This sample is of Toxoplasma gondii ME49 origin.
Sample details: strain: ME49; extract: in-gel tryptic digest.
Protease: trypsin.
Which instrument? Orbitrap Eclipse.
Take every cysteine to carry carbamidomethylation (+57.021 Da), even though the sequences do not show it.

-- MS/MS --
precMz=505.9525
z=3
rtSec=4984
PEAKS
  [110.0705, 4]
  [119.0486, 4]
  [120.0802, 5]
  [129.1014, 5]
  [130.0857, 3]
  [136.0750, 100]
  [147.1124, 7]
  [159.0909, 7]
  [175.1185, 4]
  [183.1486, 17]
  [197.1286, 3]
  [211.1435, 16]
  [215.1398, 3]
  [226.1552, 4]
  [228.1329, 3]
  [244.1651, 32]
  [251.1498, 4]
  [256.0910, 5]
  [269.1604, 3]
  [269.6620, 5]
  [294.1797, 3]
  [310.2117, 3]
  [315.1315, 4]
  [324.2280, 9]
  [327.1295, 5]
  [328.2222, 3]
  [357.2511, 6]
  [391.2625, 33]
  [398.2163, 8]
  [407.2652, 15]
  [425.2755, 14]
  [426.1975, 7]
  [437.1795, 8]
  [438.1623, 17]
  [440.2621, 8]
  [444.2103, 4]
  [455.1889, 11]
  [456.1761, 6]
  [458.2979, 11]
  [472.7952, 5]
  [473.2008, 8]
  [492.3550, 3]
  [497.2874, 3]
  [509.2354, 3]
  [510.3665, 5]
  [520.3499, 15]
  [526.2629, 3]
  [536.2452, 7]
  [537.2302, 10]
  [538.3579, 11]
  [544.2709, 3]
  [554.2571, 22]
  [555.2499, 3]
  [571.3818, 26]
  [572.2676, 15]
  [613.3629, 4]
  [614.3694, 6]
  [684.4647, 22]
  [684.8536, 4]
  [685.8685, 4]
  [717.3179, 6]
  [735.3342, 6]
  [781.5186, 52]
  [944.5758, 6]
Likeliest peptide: QADGTVYPLITLPK, probability 99%
Mods: none | Share of listed intensity explained: 72% | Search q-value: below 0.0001 | Stretches of unproven order: Q1-D3, G4-T5
Fragment ions: 129.1014 -> y1-H2O+; 130.0857 -> y1-NH3+; 136.0750 -> immonium Y; 147.1124 -> y1+; 183.1486 -> int(PL-CO); 197.1286 -> int(IT-H2O); 211.1435 -> int(PL); 215.1398 -> int(IT); 226.1552 -> y2-H2O+; 244.1651 -> y2+; 310.2117 -> int(LIT-H2O); 315.1315 -> b3+; 324.2280 -> int(PLI); 328.2222 -> int(LIT); 357.2511 -> y3+; 391.2625 -> y7++; 425.2755 -> int(PLIT); 455.1889 -> b5-H2O+; 456.1761 -> b5-NH3+; 458.2979 -> y4+; 472.7952 -> y8++; 473.2008 -> b5+; 538.3579 -> int(PLITL); 544.2709 -> a6+; 554.2571 -> b6-H2O+; 555.2499 -> b6-NH3+; 571.3818 -> y5+; 572.2676 -> b6+; 684.4647 -> y6+; 717.3179 -> b7-H2O+; 735.3342 -> b7+; 781.5186 -> y7+; 944.5758 -> y8+